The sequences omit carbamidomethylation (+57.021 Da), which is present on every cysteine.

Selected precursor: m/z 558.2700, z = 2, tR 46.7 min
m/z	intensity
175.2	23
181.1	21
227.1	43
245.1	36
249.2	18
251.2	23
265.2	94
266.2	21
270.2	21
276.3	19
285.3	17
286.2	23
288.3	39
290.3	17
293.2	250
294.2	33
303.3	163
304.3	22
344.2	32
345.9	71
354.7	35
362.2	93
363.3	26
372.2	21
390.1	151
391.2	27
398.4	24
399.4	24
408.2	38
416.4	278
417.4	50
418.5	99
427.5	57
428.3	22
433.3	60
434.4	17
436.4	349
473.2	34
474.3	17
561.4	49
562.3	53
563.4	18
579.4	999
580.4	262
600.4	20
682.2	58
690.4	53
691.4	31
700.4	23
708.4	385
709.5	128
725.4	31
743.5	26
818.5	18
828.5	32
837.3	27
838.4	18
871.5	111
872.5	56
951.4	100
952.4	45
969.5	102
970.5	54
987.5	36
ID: EDYEYIRK - very strong
Modifications: none; Matched intensity: 72%; Cleavages seen: 6 of 7; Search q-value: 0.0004; Protein match: Oligopeptidase B (B9G79_03490, A0A1Z3N5E9); Precursor neutral mass: 1114.525 Da
Interpreted peaks: 303.3 -> y2 +RK, 416.4 -> y3 +I, 579.4 -> y4 +Y, 708.4 -> y5 +E, 354.7 -> y5(2+), 871.5 -> y6 +Y, 436.4 -> y6(2+), 245.1 -> b2 +ED, 408.2 -> b3 +Y, 700.4 -> b5 +EY, 969.5 -> b7 +IR, 286.2 -> y2-NH3, 398.4 -> y3-H2O, 399.4 -> y3-NH3, 561.4 -> y4-H2O, 562.3 -> y4-NH3, 690.4 -> y5-H2O, 227.1 -> b2-H2O, 390.1 -> b3-H2O, 682.2 -> b5-H2O, 951.4 -> b7-H2O, 391.2 -> b3-H2O 13C, 417.4 -> y3 13C, 563.4 -> y4-NH3 13C, 580.4 -> y4 13C, 709.5 -> y5 13C, 872.5 -> y6 13C, 970.5 -> b7 13C

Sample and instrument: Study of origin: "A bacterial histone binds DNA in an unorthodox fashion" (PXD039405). The sample: organism: Bdellovibrio bacteriovorus; material: cells; extract: sucrose gradient top fraction (soluble cytosolic proteins); method: LTQ Orbitrap Velos, CID, 120 min stepped gradient. Proteolytic enzyme: trypsin. MS2 fragmentation method: CID. Fragment tolerance: 0.5 m/z.